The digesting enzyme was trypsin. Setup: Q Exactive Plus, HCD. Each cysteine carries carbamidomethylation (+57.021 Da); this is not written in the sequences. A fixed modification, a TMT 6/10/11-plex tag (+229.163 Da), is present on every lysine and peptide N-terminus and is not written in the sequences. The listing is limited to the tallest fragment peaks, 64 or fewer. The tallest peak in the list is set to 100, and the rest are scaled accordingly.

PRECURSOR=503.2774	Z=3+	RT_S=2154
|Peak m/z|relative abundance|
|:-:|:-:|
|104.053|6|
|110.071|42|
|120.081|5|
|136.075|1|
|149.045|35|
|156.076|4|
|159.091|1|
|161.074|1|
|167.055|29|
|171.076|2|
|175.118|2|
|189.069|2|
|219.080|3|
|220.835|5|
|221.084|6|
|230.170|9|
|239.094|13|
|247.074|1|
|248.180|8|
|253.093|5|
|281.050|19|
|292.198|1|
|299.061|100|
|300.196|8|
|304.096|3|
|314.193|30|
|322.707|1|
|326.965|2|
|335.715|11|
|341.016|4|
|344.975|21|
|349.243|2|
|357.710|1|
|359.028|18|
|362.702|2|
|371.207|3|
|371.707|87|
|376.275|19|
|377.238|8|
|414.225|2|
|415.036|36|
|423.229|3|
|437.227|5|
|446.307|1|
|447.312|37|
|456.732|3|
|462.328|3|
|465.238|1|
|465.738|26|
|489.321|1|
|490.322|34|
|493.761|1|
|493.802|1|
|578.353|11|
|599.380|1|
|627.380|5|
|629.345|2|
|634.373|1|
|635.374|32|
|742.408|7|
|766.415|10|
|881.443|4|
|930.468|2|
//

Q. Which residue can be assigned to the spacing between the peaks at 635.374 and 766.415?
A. Difference 131.041, in line with methionine (M) (residue mass 131.040).

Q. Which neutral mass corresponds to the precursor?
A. A neutral mass of 1506.810 Da follows from (m/z − 1.00728) × 3.

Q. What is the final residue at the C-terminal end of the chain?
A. Lysine (K)

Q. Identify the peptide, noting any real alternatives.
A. FLHDMGMAK
ID confidence: very high, 99%

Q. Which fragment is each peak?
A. 371.707 -> b4++, 110.071 -> imm H, 447.312 -> y2+, 490.322 -> b2+, 635.374 -> y4+, 314.193 -> b3++, 465.738 -> b6++, 376.275 -> y1+, 578.353 -> y3+, 766.415 -> y5+, 230.170 -> whole tag, 377.238 -> b1+, 742.408 -> b4+, 104.053 -> imm M, 253.093 -> int(HD), 437.227 -> b5++, 627.380 -> b3+, 120.081 -> imm F, 881.443 -> y6+, 456.732 -> b6-H2O++, 462.328 -> a2+, 304.096 -> int(DMG), 219.080 -> int(DM-CO), 349.243 -> a1+, 930.468 -> b6+, 189.069 -> int(MG), 362.702 -> b4-H2O++, 599.380 -> a3+, 161.074 -> int(MG-CO), 247.074 -> int(DM)

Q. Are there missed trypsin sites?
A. None.